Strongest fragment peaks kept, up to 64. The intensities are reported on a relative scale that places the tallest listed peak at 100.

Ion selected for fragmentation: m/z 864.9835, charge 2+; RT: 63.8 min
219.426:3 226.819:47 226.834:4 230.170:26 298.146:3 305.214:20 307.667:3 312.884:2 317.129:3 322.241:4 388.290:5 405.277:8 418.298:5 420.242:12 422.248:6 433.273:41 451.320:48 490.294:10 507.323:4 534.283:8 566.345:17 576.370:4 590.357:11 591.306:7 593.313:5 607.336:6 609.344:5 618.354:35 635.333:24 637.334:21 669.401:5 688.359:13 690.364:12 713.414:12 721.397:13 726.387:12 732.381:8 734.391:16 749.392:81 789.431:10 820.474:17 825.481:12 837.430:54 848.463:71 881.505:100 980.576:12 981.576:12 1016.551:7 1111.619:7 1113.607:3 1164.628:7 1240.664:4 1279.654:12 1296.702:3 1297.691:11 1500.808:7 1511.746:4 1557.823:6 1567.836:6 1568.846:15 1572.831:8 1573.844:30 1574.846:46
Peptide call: [TMTpro]-QGQMVPAFDK[TMTpro] - 0.99
Mods: a TMTpro tag on the N-terminus and a TMTpro tag on K10; Formula: C65[13C]14H127N15[15N]4O21S; Error: -0.1 ppm; Share of listed intensity explained: 50%; Cleavages seen: 8 of 9; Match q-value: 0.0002; Precursor neutral mass: 1727.952 Da; Order not fixed by the main ion series: P6-A7
Peak annotations:
* 451.320 = y1
* 566.345 = y2
* 713.414 = y3
* 881.505 = y5
* 980.576 = y6
* 1111.619 = y7
* 1296.702 = y9
* 433.273 = b1
* 490.294 = b2
* 618.354 = b3
* 749.392 = b4
* 848.463 = b5
* 1016.551 = b7
* 405.277 = a1
* 590.357 = a3
* 721.397 = a4
* 317.129 = int. GQM
* 305.214 = intact tag
* 981.576 = y6 M+1

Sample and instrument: Proteins were subjected to digestion with trypsin. The experiment used Orbitrap Fusion Lumos as its mass spectrometer.